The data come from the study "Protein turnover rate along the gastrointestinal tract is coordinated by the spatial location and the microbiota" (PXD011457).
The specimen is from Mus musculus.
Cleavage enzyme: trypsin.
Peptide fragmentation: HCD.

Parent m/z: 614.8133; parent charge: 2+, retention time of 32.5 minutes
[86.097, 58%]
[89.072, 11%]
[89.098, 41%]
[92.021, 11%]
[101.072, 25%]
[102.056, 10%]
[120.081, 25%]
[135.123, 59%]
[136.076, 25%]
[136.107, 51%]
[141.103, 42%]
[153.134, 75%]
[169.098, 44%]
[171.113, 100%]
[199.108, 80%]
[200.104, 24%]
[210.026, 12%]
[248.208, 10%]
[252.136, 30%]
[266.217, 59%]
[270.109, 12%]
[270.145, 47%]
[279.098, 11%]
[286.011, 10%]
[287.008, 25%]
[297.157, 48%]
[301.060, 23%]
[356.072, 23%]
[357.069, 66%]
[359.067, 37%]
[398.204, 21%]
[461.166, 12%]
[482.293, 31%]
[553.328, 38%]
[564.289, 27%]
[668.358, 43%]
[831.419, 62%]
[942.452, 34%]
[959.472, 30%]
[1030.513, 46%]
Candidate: TPAQYDASELK(+6.02), 0.99
Elemental formula: C47[13C]6H83N13O20 | Precursor mass error: +3.4 ppm | Backbone bonds with an ion: 9 of 10 | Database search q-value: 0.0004 | Protein: Annexin A2 (Anxa2, P07356) | Position in protein: 105-115 | Species: Mus musculus
Matched peaks: a2 = 171.113, b2 = 199.108, y1 = 153.134, y7 = 831.419, y2 = 266.217, y1-18 = 135.123, Imm-L/I = 86.097, y1-17 = 136.107, int PAQ = 297.157, b3 = 270.145, y9 = 1030.513, int PA = 169.098, y6 = 668.358, int PA-28 = 141.103, y5 = 553.328, y8-17 = 942.452, y4 = 482.293, y8 = 959.472, b3-18 = 252.136, y10^2 = 564.289, Imm-Q = 101.072, Imm-Y = 136.076, int AQ = 200.104, b4 = 398.204, int YD = 279.098, Imm-E = 102.056, y2-18 = 248.208